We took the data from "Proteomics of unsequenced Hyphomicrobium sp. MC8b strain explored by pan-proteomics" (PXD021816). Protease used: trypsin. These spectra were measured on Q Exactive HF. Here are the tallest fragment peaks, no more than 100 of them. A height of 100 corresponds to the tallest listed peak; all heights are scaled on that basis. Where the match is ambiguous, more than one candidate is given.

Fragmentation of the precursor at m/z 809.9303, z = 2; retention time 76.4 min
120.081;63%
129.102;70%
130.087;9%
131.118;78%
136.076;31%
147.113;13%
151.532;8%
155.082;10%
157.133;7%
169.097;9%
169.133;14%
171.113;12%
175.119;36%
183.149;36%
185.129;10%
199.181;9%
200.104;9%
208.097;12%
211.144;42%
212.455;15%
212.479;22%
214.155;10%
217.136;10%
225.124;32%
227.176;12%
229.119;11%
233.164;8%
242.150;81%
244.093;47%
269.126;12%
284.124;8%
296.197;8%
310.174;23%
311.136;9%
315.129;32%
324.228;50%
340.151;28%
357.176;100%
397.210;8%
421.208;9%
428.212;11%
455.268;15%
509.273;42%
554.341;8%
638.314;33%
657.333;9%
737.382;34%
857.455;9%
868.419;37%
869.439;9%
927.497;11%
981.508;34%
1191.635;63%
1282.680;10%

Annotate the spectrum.
147.113 = y1+; 310.174 = y2+; 509.273 = y4+; 638.314 = y5+; 737.382 = y6+; 868.419 = y7+; 981.508 = y8+; 1191.635 = y10+; 242.150 = b2+; 357.176 = b3+; 428.212 = b4+; 129.102 = y1-H2O+; 130.087 = y1-NH3+; 421.208 = y3-NH3+; 225.124 = b2-NH3+; 340.151 = b3-NH3+; 214.155 = a2+; 169.097 = internal AP; 183.149 = internal PL-CO; 199.181 = internal LL-CO; 200.104 = internal AQ; 211.144 = internal PL; 227.176 = internal LL; 229.119 = internal VE; 244.093 = internal QD; 284.124 = internal DAP; 315.129 = internal QDA; 324.228 = internal PLL; 397.210 = internal DAPL; 455.268 = internal PLLM; 136.076 = Y immonium

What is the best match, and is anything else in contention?
LQDAPLLMVEAQYK - very high, 99%

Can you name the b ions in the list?
b2, b3 and b4.

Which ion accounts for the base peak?
m/z 357.176 is identified as b3+, representing the first 3 residues (LQD), charge 1+.

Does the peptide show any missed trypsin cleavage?
Missed sites: 0.

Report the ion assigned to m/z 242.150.
m/z 242.150 corresponds to b2+, i.e. the first 2 residues (LQ), charge 1+.